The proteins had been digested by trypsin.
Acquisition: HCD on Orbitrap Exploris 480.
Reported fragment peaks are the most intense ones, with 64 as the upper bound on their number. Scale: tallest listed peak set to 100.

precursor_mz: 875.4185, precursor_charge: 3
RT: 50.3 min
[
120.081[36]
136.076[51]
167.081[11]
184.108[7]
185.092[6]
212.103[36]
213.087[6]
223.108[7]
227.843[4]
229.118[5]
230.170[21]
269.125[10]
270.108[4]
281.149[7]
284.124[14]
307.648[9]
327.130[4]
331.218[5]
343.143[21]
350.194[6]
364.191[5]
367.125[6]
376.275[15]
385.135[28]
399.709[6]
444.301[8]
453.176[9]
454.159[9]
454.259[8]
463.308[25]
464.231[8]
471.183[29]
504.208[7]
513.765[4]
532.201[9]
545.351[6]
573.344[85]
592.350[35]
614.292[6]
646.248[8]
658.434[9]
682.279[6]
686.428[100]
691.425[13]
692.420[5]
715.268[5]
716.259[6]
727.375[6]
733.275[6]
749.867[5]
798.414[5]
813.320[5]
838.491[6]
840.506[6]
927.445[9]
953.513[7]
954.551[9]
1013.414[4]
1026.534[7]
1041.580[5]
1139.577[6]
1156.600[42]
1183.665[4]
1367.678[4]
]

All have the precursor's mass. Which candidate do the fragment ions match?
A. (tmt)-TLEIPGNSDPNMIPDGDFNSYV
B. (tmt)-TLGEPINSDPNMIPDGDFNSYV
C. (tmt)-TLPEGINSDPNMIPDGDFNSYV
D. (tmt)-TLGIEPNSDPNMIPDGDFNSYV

Answer: A

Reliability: firm
Interpreted peaks: 281.149 y2, 1013.414 y9, 331.218 b1, 444.301 b2, 573.344 b3, 686.428 b4, 840.506 b6, 954.551 b7, 1041.580 b8, 1156.600 b9, 1367.678 b11, 1139.577 b9-NH3, 545.351 a3, 658.434 a4, 184.108 internal-PN-CO, 185.092 internal-DP-CO, 212.103 internal-PN, 213.087 internal-DP, 269.125 internal-PGN, 270.108 internal-PDG, 327.130 internal-DPN, 343.143 internal-PNM, 385.135 internal-PDGD, 471.183 internal-PGNSD, 532.201 internal-PDGDF, 646.248 internal-PDGDFN, 120.081 F immonium, 136.076 Y immonium, 230.170 intact tag